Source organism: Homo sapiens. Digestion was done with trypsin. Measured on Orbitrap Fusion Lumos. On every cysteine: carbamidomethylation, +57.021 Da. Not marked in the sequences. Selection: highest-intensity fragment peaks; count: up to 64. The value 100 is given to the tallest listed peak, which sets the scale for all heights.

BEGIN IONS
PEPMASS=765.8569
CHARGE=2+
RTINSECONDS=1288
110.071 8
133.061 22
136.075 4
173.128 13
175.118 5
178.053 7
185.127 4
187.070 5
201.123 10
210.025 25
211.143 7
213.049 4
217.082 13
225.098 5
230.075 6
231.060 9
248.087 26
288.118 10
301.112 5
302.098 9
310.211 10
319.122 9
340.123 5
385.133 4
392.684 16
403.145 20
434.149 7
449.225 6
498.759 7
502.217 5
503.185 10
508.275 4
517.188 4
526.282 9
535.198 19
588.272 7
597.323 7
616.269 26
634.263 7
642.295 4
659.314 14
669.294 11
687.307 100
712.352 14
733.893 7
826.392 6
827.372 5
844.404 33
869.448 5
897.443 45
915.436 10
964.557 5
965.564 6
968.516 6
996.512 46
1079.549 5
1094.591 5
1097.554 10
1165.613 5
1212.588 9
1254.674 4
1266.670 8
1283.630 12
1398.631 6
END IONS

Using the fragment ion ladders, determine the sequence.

The 2+ precursor at m/z 765.8569 corresponds to a neutral mass of 1529.699 Da.

Reading from the C-terminal end, the y series starts at water plus a proton (19.018):
y1 133.061: +114.043 = N
y2 248.087: +115.026 = D
y3 319.122: +71.035 = A
y4 434.149: +115.027 = D
y5 535.198: +101.049 = T
y6 634.263: +99.065 = V
y8 844.404: +210.141 = tentatively L/I + P, order unknown
y9 915.436: +71.032 = A
Spacing between the final y ion and MH+: 615.27 = a gap of unknown composition

Reading from the N-terminal end, the b series starts at a proton (1.007):
b2 225.098: +224.091 = tentatively H + S, order unknown
b3 340.123: +115.025 = D
b4 503.185: +163.062 = Y
b5 616.269: +113.084 = L/I
b6 687.307: +71.038 = A
b8 897.443: +210.136 = tentatively L/I + P, order unknown
b9 996.512: +99.069 = V
b10 1097.554: +101.042 = T
b11 1212.588: +115.034 = D
b12 1283.630: +71.042 = A
What remains between the final b ion and the whole peptide (MH+, less water)? 229.07 = tentatively D + N, order unknown

What the steps support is [224.091 Da]DYLA[210.136 Da]VTDADN; they leave the rest open. L stands for leucine or isoleucine, which have the same mass.

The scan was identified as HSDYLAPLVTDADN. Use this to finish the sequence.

224.091: HS, 224.091 by calculation
210.136: PL, 210.137 by calculation
Calculated mass 1529.700 Da; observed 1529.699 Da.

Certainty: confident
Assigned peaks:
| m/z | ion |
|---|---|
| 133.061 | y1 |
| 248.087 | y2 |
| 319.122 | y3 |
| 434.149 | y4 |
| 535.198 | y5 |
| 634.263 | y6 |
| 844.404 | y8 |
| 915.436 | y9 |
| 225.098 | b2 |
| 340.123 | b3 |
| 503.185 | b4 |
| 616.269 | b5 |
| 687.307 | b6 |
| 392.684 | b7 2+ |
| 897.443 | b8 |
| 449.225 | b8 2+ |
| 996.512 | b9 |
| 498.759 | b9 2+ |
| 1097.554 | b10 |
| 1212.588 | b11 |
| 1283.630 | b12 |
| 1398.631 | b13 |
| 230.075 | y2-H2O |
| 231.060 | y2-NH3 |
| 301.112 | y3-H2O |
| 302.098 | y3-NH3 |
| 517.188 | y5-H2O |
| 826.392 | y8-H2O |
| 827.372 | y8-NH3 |
| 669.294 | b6-H2O |
| 1079.549 | b10-H2O |
| 588.272 | a5 |
| 659.314 | a6 |
| 869.448 | a8 |
| 968.516 | a9 |
| 173.128 | internal VT-CO |
| 185.127 | internal LA |
| 187.070 | internal DA |
| 201.123 | internal VT |
| 211.143 | internal PL |
| 217.082 | internal TD |
| 288.118 | internal TDA |
| 310.211 | internal PLV |
| 403.145 | internal TDAD |
| 526.282 | internal PLVTD |
| 597.323 | internal PLVTDA |
| 110.071 | imm H |
| 136.075 | imm Y |